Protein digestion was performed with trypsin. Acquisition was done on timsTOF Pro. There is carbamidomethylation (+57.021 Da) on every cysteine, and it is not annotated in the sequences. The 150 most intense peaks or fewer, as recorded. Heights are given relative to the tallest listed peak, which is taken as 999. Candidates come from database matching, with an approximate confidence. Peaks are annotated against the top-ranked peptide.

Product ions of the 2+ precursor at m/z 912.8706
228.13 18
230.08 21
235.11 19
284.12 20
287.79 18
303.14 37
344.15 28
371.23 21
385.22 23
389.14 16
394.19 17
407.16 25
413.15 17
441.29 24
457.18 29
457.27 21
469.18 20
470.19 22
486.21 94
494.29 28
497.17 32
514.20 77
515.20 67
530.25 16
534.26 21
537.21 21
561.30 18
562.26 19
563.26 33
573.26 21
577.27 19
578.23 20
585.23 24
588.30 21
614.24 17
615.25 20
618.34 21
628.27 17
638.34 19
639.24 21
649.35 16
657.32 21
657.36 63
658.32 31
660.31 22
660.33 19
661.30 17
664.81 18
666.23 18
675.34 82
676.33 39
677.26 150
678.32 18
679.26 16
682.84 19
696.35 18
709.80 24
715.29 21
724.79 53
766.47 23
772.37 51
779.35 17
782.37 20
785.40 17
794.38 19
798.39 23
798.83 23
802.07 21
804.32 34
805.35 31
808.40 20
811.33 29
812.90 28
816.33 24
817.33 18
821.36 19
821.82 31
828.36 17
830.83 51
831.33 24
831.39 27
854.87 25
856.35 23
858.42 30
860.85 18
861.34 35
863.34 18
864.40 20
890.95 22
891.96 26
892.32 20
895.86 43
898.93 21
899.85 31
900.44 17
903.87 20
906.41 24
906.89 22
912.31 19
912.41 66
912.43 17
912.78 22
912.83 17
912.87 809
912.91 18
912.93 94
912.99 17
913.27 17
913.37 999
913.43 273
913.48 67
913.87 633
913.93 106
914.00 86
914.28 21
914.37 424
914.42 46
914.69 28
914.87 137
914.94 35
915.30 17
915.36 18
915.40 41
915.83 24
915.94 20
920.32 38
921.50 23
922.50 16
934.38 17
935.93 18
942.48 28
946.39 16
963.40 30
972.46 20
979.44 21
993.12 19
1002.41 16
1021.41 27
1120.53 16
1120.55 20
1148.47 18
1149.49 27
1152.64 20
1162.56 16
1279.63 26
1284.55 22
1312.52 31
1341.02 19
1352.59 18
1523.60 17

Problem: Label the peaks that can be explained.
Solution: 303.14 y2 +HF, 578.23 y5 +GSM, 804.32 y7 +PE, 1148.47 y10 +WAS, 724.79 y12²⁺ +HY, 230.08 b2 +DN, 514.20 b4 +FH, 677.26 b5 +Y, 863.34 b6 +W, 934.38 b7 +A, 1021.41 b8 +S, 497.17 b4-NH3, 615.25 b10-H2O²⁺, 821.82 b14-NH3²⁺, 486.21 a4, 903.87 prec-H2O²⁺, 912.87 prec²⁺

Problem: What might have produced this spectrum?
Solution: DNFHYWASPEGSMHF
Probability: 0.99
Alternatives: none close

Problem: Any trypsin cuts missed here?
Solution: No missed cleavages.

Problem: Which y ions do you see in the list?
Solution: y2, y5, y7, y10 and y12.